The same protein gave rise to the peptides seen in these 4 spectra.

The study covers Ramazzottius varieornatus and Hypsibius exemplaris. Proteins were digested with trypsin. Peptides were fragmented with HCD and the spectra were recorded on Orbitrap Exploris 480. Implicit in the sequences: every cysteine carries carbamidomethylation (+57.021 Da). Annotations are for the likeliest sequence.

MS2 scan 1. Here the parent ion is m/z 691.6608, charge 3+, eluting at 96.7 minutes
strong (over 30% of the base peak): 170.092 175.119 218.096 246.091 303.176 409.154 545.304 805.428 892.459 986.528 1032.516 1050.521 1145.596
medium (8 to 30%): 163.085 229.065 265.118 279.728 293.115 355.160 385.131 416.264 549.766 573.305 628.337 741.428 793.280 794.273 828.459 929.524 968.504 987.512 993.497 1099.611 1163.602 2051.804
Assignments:
y9 1050.521
a2 218.096
y9-64 986.528
b3 409.154
b2 246.091
y1 175.119
y4 545.304
y9-18 1032.516
y6 805.428
y10-18 1145.596
y7 892.459
y2 303.176
y10 1163.602
b7-18 793.280
y7-64 828.459
y5-64 628.337
y3 416.264
y10-18^2 573.305
y10-64 1099.611
internal YE-28 265.118
internal YE 293.115
b7-17 794.273
y6-64 741.428
b2-17 229.065
y8 993.497
Candidates:
1. NMYEGESVLGTSLM(ox)EIQR, very strong

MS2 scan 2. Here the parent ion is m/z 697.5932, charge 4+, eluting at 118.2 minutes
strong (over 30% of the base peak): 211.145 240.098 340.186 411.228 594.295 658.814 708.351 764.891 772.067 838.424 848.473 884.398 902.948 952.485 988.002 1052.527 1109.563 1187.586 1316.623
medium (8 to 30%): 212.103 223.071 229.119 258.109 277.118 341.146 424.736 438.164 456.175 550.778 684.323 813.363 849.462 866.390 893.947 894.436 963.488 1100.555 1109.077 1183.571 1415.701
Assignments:
b2-18 240.098
y12^2 708.351
y15^2 902.948
y14^2 838.424
y18^2 1052.527
y13^2 764.891
y17^2 988.002
y16^2 952.485
y20^3 772.067
y11^2 658.814
y7 848.473
internal PLE 340.186
y10 1187.586
b8 884.398
internal PL 211.145
internal PLEA 411.228
y10^2 594.295
y11 1316.623
y7^2 424.736
y19^2 1109.077
y12 1415.701
y15-18^2 893.947
y15-17^2 894.436
y9 1100.555
b3-18 341.146
y8 963.488
b7 813.363
b2 258.109
internal VE 229.119
y9^2 550.778
b4-18 456.175
b8-18 866.390
b6 684.323
internal EF 277.118
Candidates:
1. EQTDPLEAVEFIVESHDFRPEATK, very strong

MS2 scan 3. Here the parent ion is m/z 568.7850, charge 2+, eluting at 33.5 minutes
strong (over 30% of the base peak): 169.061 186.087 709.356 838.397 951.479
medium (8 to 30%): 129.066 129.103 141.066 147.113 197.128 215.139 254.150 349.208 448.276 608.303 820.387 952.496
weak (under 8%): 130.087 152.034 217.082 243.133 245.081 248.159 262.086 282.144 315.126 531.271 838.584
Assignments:
b2 186.087
y7 838.397
y8 951.479
b2-17 169.061
y6 709.356
y3 349.208
y5 608.303
y1-18 129.103
y7-18 820.387
y4 448.276
y1 147.113
internal IE-28 215.139
y2 248.159
y9-18^2 531.271
internal TC 262.086
internal IE 243.133
b3-17 282.144
y1-17 130.087
Candidates:
1. GQIETCVTTK, very strong

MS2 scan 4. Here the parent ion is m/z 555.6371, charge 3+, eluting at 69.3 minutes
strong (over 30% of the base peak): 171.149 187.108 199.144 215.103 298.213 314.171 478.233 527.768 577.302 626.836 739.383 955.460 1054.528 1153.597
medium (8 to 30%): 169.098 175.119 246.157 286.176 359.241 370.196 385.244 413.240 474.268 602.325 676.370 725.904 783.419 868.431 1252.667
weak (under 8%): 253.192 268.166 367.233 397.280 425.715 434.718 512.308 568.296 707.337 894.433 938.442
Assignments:
y8 955.460
internal VV 199.144
internal VV-28 171.149
y9 1054.528
b2 215.103
b3 314.171
y9^2 527.768
y10^2 577.302
y11^2 626.836
a2 187.108
y10 1153.597
internal VVV 298.213
y6 739.383
y8^2 478.233
y12^2 676.370
y5 602.325
b4 413.240
y3 359.241
y7 868.431
y6^2 370.196
y11 1252.667
y1 175.119
a4 385.244
y4 474.268
y14^2 783.419
y13^2 725.904
a3 286.176
y2 246.157
b5 512.308
internal VVVV 397.280
y8-17 938.442
y7-18^2 425.715
y7^2 434.718
y10-18^2 568.296
Candidates:
1. VDVVVVVSEHQDIAR, very strong

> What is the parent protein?
Vitellogenin domain-containing protein (RvY_01091-1, A0A1D1UL60, Ramazzottius varieornatus).